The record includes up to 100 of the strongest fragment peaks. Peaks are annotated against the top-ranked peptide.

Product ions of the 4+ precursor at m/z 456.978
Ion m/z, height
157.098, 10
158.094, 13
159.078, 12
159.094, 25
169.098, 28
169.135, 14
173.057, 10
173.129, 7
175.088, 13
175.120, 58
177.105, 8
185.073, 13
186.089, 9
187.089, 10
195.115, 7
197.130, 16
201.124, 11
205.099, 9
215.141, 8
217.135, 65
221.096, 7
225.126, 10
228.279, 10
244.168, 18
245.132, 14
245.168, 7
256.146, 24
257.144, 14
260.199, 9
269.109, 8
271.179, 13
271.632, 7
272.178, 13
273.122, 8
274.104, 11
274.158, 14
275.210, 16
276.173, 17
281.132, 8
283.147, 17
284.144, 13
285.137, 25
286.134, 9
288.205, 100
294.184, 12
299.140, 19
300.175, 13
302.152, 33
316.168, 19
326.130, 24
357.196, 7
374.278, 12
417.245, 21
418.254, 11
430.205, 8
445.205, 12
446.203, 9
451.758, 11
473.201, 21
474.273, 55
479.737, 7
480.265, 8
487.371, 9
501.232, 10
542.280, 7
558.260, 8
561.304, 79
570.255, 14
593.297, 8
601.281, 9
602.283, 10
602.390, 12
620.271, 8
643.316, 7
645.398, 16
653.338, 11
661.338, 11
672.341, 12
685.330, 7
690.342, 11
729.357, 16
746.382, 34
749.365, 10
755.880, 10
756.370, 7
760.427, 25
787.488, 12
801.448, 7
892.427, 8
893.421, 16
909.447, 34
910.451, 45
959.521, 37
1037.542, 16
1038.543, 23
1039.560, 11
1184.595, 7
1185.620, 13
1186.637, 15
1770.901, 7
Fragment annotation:
y1: 175.120
y2: 288.205
y3: 417.245
y4: 474.273
y5: 561.304
y7: 746.382
y8: 909.447
y9: 1037.542
y10: 1184.595
y11^2: 661.338
b2: 169.098
b3: 316.168
y1-17: 158.094
y2-17: 271.179
y6-17: 672.341
y7-17: 729.357
y8-17: 892.427
int. GQS: 273.122
int. SGE: 274.104
int. PFG: 302.152
int. GMH: 326.130
int. FGMH: 473.201
int. PFGMH: 570.255
Likeliest peptide: APFGMHFKYGQSGEIR
Chance of being right: 0.99
PTMs: none
Chemical formula: C83H121N23O22S
Calculated monoisotopic mass: 1823.8777 Da
Matched intensity: 39%
Bond coverage: 12 of 15
Neutral mass: 1823.883 Da

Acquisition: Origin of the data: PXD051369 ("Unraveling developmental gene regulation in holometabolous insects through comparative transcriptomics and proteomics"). This sample is of Bombyx mori origin. Sample details: material: whole animal; time: egg, freshly laid (white); stage: egg. The protein sample was treated with trypsin for digestion. Acquired on Orbitrap Exploris 480 with HCD.